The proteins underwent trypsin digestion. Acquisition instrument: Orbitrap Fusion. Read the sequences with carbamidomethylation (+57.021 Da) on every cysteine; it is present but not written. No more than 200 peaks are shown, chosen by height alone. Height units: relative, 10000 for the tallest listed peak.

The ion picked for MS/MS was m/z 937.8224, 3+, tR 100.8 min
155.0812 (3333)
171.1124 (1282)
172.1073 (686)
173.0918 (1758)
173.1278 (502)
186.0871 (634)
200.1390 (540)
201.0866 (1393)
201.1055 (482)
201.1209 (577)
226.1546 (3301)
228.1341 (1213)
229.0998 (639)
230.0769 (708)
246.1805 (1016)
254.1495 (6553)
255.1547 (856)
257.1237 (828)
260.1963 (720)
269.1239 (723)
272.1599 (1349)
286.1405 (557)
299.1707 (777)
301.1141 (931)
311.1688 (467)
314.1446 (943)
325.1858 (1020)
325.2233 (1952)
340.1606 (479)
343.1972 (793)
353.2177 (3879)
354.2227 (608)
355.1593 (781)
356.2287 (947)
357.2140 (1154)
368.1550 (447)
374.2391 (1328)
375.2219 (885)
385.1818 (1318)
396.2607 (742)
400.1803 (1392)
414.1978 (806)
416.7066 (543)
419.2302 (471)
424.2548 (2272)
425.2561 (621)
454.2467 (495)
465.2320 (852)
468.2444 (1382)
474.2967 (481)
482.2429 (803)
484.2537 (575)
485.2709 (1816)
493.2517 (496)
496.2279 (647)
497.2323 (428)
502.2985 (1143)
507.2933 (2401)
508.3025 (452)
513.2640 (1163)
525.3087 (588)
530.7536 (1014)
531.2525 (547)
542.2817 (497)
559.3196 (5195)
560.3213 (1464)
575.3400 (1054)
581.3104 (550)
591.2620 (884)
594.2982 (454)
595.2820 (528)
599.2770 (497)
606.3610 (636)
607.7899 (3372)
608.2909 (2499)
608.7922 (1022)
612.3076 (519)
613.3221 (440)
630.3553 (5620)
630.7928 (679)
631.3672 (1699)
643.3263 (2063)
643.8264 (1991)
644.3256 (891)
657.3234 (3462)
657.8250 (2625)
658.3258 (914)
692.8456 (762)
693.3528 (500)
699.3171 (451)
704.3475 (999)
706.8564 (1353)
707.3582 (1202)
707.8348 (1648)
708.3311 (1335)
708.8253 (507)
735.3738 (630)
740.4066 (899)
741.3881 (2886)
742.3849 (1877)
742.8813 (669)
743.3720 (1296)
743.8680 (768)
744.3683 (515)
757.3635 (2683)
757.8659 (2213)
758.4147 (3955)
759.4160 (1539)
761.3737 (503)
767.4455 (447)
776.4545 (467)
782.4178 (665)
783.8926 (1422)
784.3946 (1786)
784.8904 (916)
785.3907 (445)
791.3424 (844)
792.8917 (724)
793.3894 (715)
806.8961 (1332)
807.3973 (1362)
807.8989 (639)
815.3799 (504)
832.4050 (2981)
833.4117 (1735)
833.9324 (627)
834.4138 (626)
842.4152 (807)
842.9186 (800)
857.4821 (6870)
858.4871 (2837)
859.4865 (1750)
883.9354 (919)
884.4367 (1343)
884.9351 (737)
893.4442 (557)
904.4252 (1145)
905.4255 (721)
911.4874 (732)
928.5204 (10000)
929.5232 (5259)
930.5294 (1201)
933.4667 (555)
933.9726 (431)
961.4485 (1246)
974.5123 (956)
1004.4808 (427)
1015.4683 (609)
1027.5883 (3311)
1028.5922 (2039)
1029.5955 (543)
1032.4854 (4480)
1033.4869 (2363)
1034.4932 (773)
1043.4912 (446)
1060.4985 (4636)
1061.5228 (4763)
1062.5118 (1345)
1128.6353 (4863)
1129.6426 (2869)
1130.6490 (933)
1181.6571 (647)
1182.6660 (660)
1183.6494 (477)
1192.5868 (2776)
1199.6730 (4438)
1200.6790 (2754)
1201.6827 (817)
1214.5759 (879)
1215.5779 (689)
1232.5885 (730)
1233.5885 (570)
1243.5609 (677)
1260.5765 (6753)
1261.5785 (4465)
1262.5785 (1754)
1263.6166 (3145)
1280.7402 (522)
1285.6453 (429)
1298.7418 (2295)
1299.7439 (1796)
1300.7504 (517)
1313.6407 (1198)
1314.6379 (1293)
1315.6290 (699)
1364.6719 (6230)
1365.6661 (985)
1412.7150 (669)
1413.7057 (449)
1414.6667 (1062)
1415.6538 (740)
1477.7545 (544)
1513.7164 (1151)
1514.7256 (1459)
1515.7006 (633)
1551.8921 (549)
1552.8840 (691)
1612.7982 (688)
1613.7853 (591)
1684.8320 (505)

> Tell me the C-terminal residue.
Lysine, i.e. K.

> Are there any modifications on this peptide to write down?
Modifications to report: none.

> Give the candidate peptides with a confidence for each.
AEPGNANHLGAPMPGVVATVAVQAGQQVK
Posterior probability: 99%

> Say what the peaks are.
internal PG 155.0812 | internal LG 171.1124 | a(2) 173.0918 | internal TV-CO 173.1278 | internal NA 186.0871 | internal VQ-CO 200.1390 | b(2) 201.0866 | internal PM-CO 201.1055 | internal TV 201.1209 | internal VQ 228.1341 | internal PM 229.0998 | y(2) 246.1805 | internal PGV 254.1495 | internal PGV iso1 255.1547 | internal QQ 257.1237 | internal PGN 269.1239 | internal VAT 272.1599 | internal AVQ 299.1707 | internal GQQ 314.1446 | internal PGNA 340.1606 | internal ATVA 343.1972 | internal PGVV 353.2177 | internal PGVV iso1 354.2227 | b(4) 355.1593 | y(3)-H2O 356.2287 | y(3)-NH3 357.2140 | y(3) 374.2391 | internal QAGQ 385.1818 | internal PGVVA 424.2548 | internal PGVVA iso1 425.2561 | internal PMPGV 482.2429 | y(4)-NH3 485.2709 | y(4) 502.2985 | y(5) 559.3196 | y(5) iso1 560.3213 | internal PMPGVV 581.3104 | internal PGNANH 591.2620 | y(6) 630.3553 | b(13) 2+ 630.7928 | b(15)-NH3 2+ 699.3171 | b(15) 2+ 707.8348 | b(15) 2+ iso1 708.3311 | y(7)-NH3 741.3881 | y(7)-NH3 iso1 742.3849 | b(16) 2+ 757.3635 | b(16) 2+ iso1 757.8659 | y(7) 758.4147 | y(7) iso1 759.4160 | y(16)-H2O 2+ 767.4455 | b(8) 791.3424 | b(17) 2+ 806.8961 | b(17) 2+ iso1 807.3973 | b(17) 2+ iso2 807.8989 | b(18) 2+ 842.4152 | b(18) 2+ iso1 842.9186 | y(8) 857.4821 | y(8) iso1 858.4871 | y(8) iso2 859.4865 | b(19)-H2O 2+ 883.9354 | b(19)-H2O 2+ iso1 884.4367 | b(19)-H2O 2+ iso2 884.9351 | b(9) 904.4252 | b(9) iso1 905.4255 | y(9)-NH3 911.4874 | y(9) 928.5204 | y(9) iso1 929.5232 | y(9) iso2 930.5294 | b(20)-H2O 2+ 933.4667 | b(20)-H2O 2+ iso1 933.9726 | b(10) 961.4485 | y(10) 1027.5883 | y(10) iso1 1028.5922 | y(10) iso2 1029.5955 | b(11) 1032.4854 | b(11) iso1 1033.4869 | b(11) iso2 1034.4932 | y(11) 1128.6353 | y(11) iso1 1129.6426 | y(11) iso2 1130.6490 | y(12)-H2O 1181.6571 | y(12)-H2O iso1 1182.6660 | y(12) 1199.6730 | y(12) iso1 1200.6790 | y(12) iso2 1201.6827 | a(13) 1232.5885 | a(13) iso1 1233.5885 | b(13)-NH3 1243.5609 | b(13) 1260.5765 | b(13) iso1 1261.5785 | b(13) iso2 1262.5785 | y(13)-H2O 1280.7402 | y(13) 1298.7418 | y(13) iso1 1299.7439 | y(13) iso2 1300.7504 | b(16) 1513.7164 | b(16) iso1 1514.7256 | y(16) 1551.8921 | y(16) iso1 1552.8840 | b(17) 1612.7982

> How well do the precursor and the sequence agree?
Theoretical m/z 937.8239; mass error -1.6 ppm.

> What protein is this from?
Pyruvate carboxylase (pyc, Q5LU87, Ruegeria pomeroyi), residues 1071 to 1099.

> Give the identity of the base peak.
The signal at m/z 928.5204 is annotated y(9): the last 9 residues (AVQAGQQVK), charge 1+.

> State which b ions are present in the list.
b2, b4, b8, b9, b10, b11, b13, b15, b16, b17 and b18.